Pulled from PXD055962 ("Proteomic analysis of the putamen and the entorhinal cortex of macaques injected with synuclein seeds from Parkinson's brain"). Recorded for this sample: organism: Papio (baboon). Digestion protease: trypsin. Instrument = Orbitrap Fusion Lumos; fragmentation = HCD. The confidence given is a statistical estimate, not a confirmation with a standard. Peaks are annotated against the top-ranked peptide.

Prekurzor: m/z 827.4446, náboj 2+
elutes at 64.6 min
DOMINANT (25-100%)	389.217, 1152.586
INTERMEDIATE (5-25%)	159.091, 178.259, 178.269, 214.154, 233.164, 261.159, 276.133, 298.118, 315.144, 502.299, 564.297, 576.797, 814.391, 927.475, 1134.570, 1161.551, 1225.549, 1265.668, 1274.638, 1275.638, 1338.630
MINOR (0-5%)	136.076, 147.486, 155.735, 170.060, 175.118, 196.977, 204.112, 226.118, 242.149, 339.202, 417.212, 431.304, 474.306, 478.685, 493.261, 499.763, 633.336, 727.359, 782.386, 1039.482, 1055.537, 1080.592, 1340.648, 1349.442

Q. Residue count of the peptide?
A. Its length is 15 residues.

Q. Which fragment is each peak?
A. [(136.076, "imm. Y"), (214.154, "int. QI-CO"), (226.118, "int. PQ"), (233.164, "a2+"), (242.149, "int. QI"), (261.159, "b2+"), (276.133, "int. FQ"), (339.202, "int. QIP"), (389.217, "b3+"), (474.306, "a4+"), (493.261, "y5+"), (502.299, "b4+"), (564.297, "y6+"), (576.797, "y11++"), (633.336, "y12++"), (727.359, "y7+"), (814.391, "y8+"), (927.475, "y9+"), (1055.537, "y10+"), (1134.570, "y11-H2O+"), (1152.586, "y11+"), (1265.668, "y12+")]

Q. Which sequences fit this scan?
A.
1) LFQIPQISYASTSAK (confident)